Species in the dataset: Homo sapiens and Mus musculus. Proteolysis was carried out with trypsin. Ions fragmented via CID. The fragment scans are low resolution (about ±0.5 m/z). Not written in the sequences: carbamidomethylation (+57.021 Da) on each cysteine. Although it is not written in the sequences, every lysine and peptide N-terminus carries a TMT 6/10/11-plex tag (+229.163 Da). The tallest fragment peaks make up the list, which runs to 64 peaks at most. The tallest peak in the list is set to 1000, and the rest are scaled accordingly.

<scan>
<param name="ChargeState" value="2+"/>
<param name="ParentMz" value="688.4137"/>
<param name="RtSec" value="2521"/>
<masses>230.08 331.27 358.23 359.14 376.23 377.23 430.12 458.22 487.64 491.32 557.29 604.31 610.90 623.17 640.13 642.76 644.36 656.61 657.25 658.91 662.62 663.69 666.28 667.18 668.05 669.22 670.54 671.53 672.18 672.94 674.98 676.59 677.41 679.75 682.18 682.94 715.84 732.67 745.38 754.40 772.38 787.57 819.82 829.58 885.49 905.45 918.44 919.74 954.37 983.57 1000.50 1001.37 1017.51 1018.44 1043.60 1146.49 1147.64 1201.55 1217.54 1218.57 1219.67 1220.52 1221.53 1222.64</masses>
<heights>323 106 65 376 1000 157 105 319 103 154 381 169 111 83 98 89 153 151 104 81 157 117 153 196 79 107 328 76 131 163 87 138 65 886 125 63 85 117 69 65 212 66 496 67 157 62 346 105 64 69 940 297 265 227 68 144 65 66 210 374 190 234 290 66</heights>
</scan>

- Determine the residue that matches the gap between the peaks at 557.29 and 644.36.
  Subtraction gives 87.07, which matches the residue mass of serine (S) (87.03).

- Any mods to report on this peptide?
  None to report.

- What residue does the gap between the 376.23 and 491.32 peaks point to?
  Gap of 115.09 observed, consistent with residue mass 115.03 for aspartate (D).

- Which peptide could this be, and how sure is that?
  EVVSQLDK
Assignment confidence: 90%
Lower-ranked matches: EVVSQIDK (prob. 10%)
Leucine and isoleucine cannot be told apart here.

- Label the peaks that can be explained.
  376.23 y1; 491.32 y2; 604.31 y3; 918.44 y6; 1017.51 y7; 359.14 b1; 458.22 b2; 557.29 b3; 644.36 b4; 772.38 b5; 885.49 b6; 1000.50 b7; 358.23 y1-H2O; 754.40 b5-H2O; 983.57 b7-NH3; 331.27 a1; 430.12 a2; 679.75 prec-H2O++; 377.23 y1 M+1; 1001.37 b7 M+1